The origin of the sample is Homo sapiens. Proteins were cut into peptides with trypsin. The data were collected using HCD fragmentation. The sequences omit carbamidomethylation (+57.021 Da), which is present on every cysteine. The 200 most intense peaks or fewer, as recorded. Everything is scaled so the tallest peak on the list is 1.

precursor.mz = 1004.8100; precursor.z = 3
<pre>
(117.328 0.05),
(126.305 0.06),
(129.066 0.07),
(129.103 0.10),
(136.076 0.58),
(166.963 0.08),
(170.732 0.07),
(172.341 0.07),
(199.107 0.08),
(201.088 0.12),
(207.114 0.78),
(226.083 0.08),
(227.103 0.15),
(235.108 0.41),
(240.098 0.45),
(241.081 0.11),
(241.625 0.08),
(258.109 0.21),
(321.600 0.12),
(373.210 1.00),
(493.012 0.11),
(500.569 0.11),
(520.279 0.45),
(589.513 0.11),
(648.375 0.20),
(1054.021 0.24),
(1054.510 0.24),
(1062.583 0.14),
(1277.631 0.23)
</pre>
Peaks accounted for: 129.103 = y1-H2O | 136.076 = Imm-Y | 199.107 = int PE-CO | 201.088 = int AE | 207.114 = a2 | 227.103 = int PE | 235.108 = b2 | 240.098 = int EQ-H2O | 258.109 = int EQ | 373.210 = y3 | 520.279 = y4 | 648.375 = y5 | 1054.021 = y19(2+) | 1277.631 = y11
Proposed peptide: YAEQENGINQGSAQMLSENGELKFPEK picked at isotope +1 (confidence 55%)